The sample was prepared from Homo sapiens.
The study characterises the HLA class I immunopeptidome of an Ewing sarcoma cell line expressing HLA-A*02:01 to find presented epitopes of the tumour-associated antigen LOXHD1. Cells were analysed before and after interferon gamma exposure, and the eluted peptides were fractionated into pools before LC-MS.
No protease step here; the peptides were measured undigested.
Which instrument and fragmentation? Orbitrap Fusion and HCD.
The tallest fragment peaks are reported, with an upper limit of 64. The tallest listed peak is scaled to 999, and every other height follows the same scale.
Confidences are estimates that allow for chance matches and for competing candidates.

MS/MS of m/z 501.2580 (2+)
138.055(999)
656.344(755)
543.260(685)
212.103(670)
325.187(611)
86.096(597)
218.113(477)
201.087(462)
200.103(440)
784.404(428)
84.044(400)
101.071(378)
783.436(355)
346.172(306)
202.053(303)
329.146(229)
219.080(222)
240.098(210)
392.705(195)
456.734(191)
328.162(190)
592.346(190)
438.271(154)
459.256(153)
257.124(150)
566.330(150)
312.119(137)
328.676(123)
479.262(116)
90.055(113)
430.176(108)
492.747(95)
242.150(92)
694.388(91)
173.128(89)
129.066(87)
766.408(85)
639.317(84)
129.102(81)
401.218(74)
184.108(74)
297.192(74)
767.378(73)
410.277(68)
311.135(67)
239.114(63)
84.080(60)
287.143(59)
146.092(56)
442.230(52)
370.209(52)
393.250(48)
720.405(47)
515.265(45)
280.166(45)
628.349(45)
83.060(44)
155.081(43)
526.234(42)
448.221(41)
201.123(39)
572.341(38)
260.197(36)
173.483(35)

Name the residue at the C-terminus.
Alanine, written A.

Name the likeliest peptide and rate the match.
AM[Oxidation]PNLLQQA, probability 99%

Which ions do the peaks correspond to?
84.04 is immonium Q-NH3; 86.10 is immonium L/I; 90.06 is y1; 101.07 is immonium Q; 155.08 is b2-CH4SO; 184.11 is int(PN-CO); 200.10 is y2-H2O; 201.09 is y2-NH3; 212.10 is int(PN); 218.11 is y2; 219.08 is b2; 242.15 is int(LQ); 257.12 is int(QQ); 325.19 is int(PNL); 328.16 is y3-H2O; 329.15 is y3-NH3; 346.17 is y3; 370.21 is int(LQQ); 430.18 is b4; 438.27 is int(PNLL); 442.23 is y4-NH3; 459.26 is y4; 479.26 is b5-CH4SO; 492.75 is precursor-NH3++; 515.27 is a5; 526.23 is b5-NH3; 543.26 is b5; 566.33 is int(PNLLQ); 572.34 is y5; 592.35 is b6-CH4SO; 628.35 is a6; 639.32 is b6-NH3; 656.34 is b6; 694.39 is int(PNLLQQ); 720.41 is b7-CH4SO; 766.41 is y7-NH3; 767.38 is b7-NH3; 783.44 is y7; 784.40 is b7